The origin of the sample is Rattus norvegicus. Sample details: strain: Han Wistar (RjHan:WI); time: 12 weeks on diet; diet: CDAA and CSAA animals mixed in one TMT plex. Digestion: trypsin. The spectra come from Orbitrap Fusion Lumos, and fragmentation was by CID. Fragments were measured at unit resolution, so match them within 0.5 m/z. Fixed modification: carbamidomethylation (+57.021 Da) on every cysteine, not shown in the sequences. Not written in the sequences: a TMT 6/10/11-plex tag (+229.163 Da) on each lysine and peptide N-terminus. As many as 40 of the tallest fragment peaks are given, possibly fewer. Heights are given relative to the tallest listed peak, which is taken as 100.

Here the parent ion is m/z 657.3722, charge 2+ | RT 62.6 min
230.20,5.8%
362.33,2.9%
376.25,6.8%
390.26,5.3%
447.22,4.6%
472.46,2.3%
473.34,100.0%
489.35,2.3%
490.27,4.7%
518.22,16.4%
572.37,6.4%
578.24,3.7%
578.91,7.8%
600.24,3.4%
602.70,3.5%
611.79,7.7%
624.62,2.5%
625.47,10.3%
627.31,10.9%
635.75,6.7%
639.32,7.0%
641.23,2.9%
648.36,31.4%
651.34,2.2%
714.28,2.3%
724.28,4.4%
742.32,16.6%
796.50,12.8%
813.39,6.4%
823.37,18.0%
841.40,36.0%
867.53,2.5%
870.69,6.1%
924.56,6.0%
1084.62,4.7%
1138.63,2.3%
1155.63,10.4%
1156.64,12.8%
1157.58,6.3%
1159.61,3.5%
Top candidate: CGAHSVPK 99%
Theoretical neutral mass: 1312.7327 Da | Error: -2.2 ppm | Bond coverage: 6 of 7 | Stretches of unproven order: H4-S5
Labelled peaks:
362.33: a1
376.25: y1
390.26: b1
447.22: b2
473.34: y2
490.27: a3
518.22: b3
572.37: y3
627.31: a4
648.36: p-18^2
714.28: a5
724.28: b5-18
742.32: b5
796.50: y5
813.39: a6
823.37: b6-18
841.40: b6
867.53: y6
924.56: y7